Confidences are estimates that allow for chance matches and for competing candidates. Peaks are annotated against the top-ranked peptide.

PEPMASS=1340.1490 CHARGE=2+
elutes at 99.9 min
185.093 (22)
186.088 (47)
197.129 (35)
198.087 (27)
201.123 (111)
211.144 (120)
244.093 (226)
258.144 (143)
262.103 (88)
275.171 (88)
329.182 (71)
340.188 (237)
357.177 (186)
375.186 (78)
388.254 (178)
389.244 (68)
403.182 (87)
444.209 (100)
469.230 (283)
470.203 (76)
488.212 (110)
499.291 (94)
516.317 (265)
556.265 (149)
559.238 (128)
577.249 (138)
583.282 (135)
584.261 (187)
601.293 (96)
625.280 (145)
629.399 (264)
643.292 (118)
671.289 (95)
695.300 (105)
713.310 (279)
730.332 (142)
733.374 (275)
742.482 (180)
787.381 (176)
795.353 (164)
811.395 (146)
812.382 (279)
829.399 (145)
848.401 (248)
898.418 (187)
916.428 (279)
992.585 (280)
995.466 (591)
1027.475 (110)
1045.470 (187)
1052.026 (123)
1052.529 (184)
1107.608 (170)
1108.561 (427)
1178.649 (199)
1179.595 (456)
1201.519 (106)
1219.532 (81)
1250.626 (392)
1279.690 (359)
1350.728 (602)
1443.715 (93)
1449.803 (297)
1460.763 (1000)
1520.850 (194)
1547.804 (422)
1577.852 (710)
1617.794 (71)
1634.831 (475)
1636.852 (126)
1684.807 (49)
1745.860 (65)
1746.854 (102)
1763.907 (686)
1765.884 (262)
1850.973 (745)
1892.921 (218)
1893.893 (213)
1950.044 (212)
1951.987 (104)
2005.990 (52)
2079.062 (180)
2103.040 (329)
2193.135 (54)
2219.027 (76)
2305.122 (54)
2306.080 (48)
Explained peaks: 389.244 y3 +LEK; 733.374 y6 +TEN; 848.401 y7 +D; 995.466 y8 +F; 1108.561 y9 +I; 1179.595 y10 +A; 1250.626 y11 +A; 1460.763 y13 +PI; 1547.804 y14 +S; 1634.831 y15 +S; 1892.921 y17 +EE; 2005.990 y18 +L; 2103.040 y19 +P; 1052.026 y19(2+); 2305.122 y21 +SD; 262.103 b3 +SSS; 375.186 b4 +L; 577.249 b6 +SD; 787.381 b8 +PL; 916.428 b9 +E; 1045.470 b10 +E; 1219.532 b12 +SS; 1684.807 b17; 258.144 y2-H2O; 1443.715 y13-NH3; 1617.794 y15-NH3; 1745.860 y16-H2O; 1746.854 y16-NH3; 244.093 b3-H2O; 357.177 b4-H2O; 444.209 b5-H2O; 559.238 b6-H2O; 898.418 b9-H2O; 1027.475 b10-H2O; 1201.519 b12-H2O; 185.093 internal SP; 201.123 internal SL; 211.144 internal PL; 340.188 internal PLE; 403.182 internal SLSD; 469.230 internal PLEE; 556.265 internal PLEES; 643.292 internal PLEESS; 1052.529 y19(2+)+i
Peptide candidates:
#1 SSSLSDPLEESSPIAAIFDTENLEK (prob. 0.99)
Molecular formula: C115H183N27O46 | Calculated mass: 2678.2811 Da | Error: +0.9 ppm | Intensity explained: 50% | Bond coverage: 16 of 24 | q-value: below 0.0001 | Organism: Mus musculus | Order not fixed by the main ion series: S5-D6, P13-I14, T20-N22, L23-K25

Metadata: organism=Mus musculus. Sample details: material: nuclear extract; extract: GFP-trap immunoprecipitate. The peptides result from digestion with trypsin. Data were collected with HCD fragmentation on Q Exactive HF-X.